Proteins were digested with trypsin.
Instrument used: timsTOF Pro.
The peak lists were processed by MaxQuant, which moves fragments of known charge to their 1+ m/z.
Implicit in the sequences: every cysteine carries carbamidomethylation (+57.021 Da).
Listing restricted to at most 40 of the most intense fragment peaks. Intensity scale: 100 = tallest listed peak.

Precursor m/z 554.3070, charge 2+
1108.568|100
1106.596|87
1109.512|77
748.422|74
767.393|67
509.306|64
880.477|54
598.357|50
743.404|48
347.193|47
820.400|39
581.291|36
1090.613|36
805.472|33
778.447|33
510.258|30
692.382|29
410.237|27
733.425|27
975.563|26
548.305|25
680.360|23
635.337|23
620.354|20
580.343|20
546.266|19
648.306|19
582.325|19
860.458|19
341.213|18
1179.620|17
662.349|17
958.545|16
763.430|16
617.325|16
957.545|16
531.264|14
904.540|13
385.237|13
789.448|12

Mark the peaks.
341.213	b3
347.193	y2
410.237	b4-H2O
509.306	b5-H2O
510.258	y3
548.305	int. VAYK(hib)
580.343	b6-H2O
581.291	y4
598.357	b6
680.360	y5
743.404	b7-H2O
767.393	y6
880.477	y7
957.545	b8-H2O
958.545	b8-H2O+i
975.563	b8

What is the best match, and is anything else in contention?
1. NLLSVAYK(hib)N - 0.90

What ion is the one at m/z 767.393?
That peak, m/z 767.393, is y6: the last 6 residues (SVAYKN), charge 1+.

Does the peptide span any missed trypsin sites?
Count: 0.